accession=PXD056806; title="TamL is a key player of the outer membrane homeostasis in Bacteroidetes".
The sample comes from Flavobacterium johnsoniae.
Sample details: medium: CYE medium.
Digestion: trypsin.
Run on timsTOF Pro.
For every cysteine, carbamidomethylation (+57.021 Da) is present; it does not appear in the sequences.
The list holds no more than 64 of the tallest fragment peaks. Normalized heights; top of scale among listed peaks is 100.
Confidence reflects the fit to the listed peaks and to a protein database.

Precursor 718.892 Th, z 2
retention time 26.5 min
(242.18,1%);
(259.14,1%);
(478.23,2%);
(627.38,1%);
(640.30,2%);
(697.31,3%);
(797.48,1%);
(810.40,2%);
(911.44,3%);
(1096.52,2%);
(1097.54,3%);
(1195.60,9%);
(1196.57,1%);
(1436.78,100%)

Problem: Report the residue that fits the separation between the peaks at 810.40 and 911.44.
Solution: They sit 101.04 apart, and that matches threonine (T) (residue mass 101.05).

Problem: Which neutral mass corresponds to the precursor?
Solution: In daltons, 1435.769, from (m/z − 1.00728) × 2.

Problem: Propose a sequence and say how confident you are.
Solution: IKVGQTLGYSNEK (prob. 99%)

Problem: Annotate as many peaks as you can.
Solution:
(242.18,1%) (b2);
(259.14,1%) (n/a);
(478.23,2%) (n/a);
(627.38,1%) (b6);
(640.30,2%) (y5);
(697.31,3%) (y6);
(797.48,1%) (b8);
(810.40,2%) (y7);
(911.44,3%) (y8);
(1096.52,2%) (y10);
(1097.54,3%) (n/a);
(1195.60,9%) (y11);
(1196.57,1%) (n/a);
(1436.78,100%) (precursor)

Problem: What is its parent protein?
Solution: TonB-linked outer membrane protein, SusC/RagA family (SAMN05444388_101374, A0A1M5GE35), residues 359 to 371.

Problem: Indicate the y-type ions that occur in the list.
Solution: y5, y6, y7, y8, y10 and y11.

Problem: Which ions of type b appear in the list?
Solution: b2, b6 and b8.

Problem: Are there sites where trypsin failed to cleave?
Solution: After K2; 1 in total.